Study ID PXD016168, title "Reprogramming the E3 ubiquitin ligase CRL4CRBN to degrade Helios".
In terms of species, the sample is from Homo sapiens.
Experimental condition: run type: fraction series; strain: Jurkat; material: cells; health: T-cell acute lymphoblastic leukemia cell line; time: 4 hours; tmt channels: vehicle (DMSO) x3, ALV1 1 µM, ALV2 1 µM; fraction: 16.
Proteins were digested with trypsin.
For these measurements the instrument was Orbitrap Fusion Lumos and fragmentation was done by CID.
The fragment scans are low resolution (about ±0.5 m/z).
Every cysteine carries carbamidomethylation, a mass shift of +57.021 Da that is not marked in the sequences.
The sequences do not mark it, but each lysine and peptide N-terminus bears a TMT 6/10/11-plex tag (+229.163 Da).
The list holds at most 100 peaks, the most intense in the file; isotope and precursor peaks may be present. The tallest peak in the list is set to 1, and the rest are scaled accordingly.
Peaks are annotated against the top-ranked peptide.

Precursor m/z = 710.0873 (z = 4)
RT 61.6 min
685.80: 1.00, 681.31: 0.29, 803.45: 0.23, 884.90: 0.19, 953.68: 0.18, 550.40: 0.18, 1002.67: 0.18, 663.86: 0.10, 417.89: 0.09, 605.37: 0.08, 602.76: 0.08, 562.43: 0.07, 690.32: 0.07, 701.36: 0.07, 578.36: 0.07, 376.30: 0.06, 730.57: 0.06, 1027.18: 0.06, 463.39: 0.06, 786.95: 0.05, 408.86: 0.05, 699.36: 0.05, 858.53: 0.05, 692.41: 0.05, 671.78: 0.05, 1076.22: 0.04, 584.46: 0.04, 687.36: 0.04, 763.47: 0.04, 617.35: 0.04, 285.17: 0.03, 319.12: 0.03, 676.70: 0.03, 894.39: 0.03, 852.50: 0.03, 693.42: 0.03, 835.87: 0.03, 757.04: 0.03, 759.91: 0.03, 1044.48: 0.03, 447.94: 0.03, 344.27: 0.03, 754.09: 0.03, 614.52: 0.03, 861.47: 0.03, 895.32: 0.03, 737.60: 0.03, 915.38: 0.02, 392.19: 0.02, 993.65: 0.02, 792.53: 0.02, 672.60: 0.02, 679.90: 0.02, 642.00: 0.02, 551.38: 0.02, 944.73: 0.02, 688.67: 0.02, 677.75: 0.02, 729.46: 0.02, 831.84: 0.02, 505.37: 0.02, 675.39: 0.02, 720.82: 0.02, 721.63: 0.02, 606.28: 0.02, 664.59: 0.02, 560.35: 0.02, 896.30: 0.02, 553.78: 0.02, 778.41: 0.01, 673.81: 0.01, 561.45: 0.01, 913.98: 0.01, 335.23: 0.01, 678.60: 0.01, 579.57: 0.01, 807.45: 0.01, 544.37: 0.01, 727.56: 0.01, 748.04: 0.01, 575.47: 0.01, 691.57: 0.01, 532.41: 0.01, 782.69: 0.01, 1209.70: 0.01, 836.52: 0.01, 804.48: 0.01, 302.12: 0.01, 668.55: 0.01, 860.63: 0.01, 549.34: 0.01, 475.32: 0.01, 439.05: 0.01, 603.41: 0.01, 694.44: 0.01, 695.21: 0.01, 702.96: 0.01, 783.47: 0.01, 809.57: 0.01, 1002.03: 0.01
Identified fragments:
* 376.30 = y1 +K
* 463.39 = y2 +S
* 550.40 = y3 +S
* 687.36 = y4 +H
* 417.89 = y5^2+ +F
* 642.00 = y9^2+
* 699.36 = y10^2+ +D
* 757.04 = y11^2+ +D
* 835.87 = b11^2+
* 1002.67 = b14^2+ +FAD
* 1076.22 = b15^2+ +F
* 614.52 = b8-H3PO4^2+
* 786.95 = b11-H3PO4^2+
* 953.68 = b14-H3PO4^2+
* 1027.18 = b15-H3PO4^2+
* 685.80 = precursor-H3PO4^4+
* 551.38 = y3 13C
Best candidate: DNTPS(+79.97)GKSDDDFADFHSSK, 45%; else DNTPSGKS(+79.97)DDDFADFHSSK, 30%; else DNT(+79.97)PSGKSDDDFADFHSSK, 15%
These differ only in where the modification sits.
Protein: Synergin gamma (SYNRG, Q9UMZ2)
Species: Homo sapiens